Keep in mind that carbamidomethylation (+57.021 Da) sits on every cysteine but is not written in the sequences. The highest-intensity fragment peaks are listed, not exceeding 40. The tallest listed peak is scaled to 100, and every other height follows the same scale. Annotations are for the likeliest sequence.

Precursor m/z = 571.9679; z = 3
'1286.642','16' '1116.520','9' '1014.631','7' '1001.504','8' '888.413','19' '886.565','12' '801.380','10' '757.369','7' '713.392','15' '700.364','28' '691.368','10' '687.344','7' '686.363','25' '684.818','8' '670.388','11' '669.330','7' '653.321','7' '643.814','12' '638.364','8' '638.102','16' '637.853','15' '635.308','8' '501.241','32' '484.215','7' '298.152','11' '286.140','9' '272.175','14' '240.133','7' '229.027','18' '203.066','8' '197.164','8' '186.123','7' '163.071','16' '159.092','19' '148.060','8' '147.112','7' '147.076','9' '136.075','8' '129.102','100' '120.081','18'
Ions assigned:
  501.241 y(4)
  700.364 y(13)++
  686.363 y(6)
  888.413 y(8)
  159.092 imm(W)
  1286.642 y(12)
  713.392 b(6)
  643.814 y(12)++
  298.152 b(2)-NH3
  801.380 y(7)
  691.368 y(13)-H2O++
  1116.520 y(10)
  286.140 internal GLD
  1001.504 y(9)
  635.308 y(12)-NH3++
  203.066 internal SN(+0.98)
  186.123 internal GK
  669.330 y(6)-NH3
  484.215 y(4)-NH3
Assignment: KWIGLDLSN(+0.98)GKPRDN (confident, 98%)
Theoretical neutral mass: 1712.8846 Da
Explained intensity: 46%
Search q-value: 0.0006
Protein match: T-complex protein 1 subunit alpha (TCP1, P17987)
Location: 484-498
Observed mass: 1712.882 Da

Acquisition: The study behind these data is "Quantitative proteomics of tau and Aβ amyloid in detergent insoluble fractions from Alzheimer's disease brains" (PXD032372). Taxon: Homo sapiens. Sample conditions: material: frontal cortex; clinical group: Alzheimer's disease. The enzyme used for digestion was Lys-N. Fragmentation was carried out by HCD, with Orbitrap Eclipse as the instrument.